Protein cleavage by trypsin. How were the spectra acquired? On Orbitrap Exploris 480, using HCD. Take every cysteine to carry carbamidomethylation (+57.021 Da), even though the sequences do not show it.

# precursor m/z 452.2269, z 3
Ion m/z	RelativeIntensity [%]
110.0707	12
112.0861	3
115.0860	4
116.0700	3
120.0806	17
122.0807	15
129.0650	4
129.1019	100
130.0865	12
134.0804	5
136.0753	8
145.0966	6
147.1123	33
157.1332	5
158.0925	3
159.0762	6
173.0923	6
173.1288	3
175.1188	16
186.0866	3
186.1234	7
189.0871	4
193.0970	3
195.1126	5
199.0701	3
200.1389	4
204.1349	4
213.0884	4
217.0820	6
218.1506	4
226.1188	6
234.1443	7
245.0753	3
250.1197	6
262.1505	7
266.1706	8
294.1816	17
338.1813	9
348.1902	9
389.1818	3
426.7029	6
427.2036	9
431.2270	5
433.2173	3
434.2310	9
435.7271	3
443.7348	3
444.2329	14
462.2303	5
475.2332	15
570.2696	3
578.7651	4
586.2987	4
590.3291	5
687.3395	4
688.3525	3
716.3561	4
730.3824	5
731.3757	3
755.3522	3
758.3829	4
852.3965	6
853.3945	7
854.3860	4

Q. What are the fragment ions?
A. 175.1188 y1, 262.1505 y2, 433.2173 y4, 570.2696 y5, 755.3522 y7, 852.3965 y8, 426.7029 y8²⁺, 475.2332 y9²⁺, 158.0925 y1-NH3, 226.1188 b2-NH3, 389.1818 b3-NH3, 110.0707 imm. H, 112.0861 imm. R-NH3, 136.0753 imm. Y, 853.3945 y8+i

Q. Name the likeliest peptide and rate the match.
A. KNYPPGQHGNSR 99%

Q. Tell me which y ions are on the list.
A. y1, y2, y4, y5, y7, y8 and y9.

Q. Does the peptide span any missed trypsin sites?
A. It contains 1, located after K1.

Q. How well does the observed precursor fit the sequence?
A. The deviation from the calculated m/z of 452.2252 is +3.7 ppm.